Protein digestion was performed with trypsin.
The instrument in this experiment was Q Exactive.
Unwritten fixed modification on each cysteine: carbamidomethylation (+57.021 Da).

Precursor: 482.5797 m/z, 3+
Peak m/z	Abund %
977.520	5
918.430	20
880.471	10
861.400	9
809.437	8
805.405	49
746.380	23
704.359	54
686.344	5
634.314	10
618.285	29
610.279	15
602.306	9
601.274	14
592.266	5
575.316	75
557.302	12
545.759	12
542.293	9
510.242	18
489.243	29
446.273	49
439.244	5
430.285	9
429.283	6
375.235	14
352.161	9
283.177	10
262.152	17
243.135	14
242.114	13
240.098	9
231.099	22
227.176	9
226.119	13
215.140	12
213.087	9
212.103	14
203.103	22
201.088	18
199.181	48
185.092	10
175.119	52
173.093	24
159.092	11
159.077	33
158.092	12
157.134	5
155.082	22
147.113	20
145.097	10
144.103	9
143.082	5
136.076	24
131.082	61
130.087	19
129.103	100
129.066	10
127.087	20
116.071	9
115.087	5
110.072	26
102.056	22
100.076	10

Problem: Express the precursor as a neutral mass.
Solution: 1444.717 Da, i.e. (m/z − 1.00728) × 3.

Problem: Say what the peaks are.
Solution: {"imm E": 102.056, "y1-NH3+": 158.092, "y1+": 175.119, "a2+": 199.181, "b2+": 227.176, "y4+": 489.243, "y9++": 510.242, "y10++": 545.759, "y11-H2O++": 601.274, "y11++": 610.279, "y5+": 618.285, "y6+": 746.380, "y7+": 861.400, "y8+": 918.430}

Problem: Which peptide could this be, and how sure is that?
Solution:
1. LLEATGDKEANER: confident, 99%